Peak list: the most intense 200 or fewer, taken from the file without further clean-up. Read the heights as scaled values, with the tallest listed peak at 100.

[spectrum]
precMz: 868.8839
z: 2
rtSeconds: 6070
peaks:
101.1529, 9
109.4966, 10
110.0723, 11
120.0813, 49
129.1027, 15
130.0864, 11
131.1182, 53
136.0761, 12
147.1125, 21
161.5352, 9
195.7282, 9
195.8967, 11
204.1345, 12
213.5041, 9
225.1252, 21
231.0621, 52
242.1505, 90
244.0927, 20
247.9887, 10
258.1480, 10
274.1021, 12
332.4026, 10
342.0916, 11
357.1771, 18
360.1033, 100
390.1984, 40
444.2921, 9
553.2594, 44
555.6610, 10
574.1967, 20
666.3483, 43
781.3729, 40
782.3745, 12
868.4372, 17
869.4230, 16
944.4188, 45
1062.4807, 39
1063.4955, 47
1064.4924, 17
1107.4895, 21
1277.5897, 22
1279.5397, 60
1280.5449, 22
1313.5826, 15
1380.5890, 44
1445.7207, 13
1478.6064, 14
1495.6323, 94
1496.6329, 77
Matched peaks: 147.1125 (y1 +K), 390.1984 (y4 +GGE), 553.2594 (y5 +Y), 666.3483 (y6 +L), 781.3729 (y7 +D), 944.4188 (y8 +Y), 1107.4895 (y9 +Y), 1279.5397 (y11 +GD), 1380.5890 (y12 +T), 1495.6323 (y13 +N(deam)), 242.1505 (b2 +IQ), 357.1771 (b3 +N(deam)), 129.1027 (y1-H2O), 130.0864 (y1-NH3), 258.1480 (y2-H2O), 1478.6064 (y13-NH3), 225.1252 (b2-NH3), 244.0927 (QN(deam) internal), 274.1021 (N(deam)TG internal), 136.0761 (imm. Y), 782.3745 (y7 isotope), 1280.5449 (y11 isotope), 1496.6329 (y13 isotope)
Likeliest peptide: IQN(deam)TGDYYDLYGGEK
Chance of being right: 99%
Molecular formula: C77H109N17O29
Monoisotopic mass: 1735.7577 Da
Cleavages seen: 10 of 14
Protein: Tyrosine-protein phosphatase non-receptor type 11 (PTPN11, Q06124)
Species: Homo sapiens

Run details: The analysed material came from Homo sapiens. Sample details: strain: MCF7; material: cell line. Enzymatic digestion was performed using trypsin. Fragmentation was done with HCD.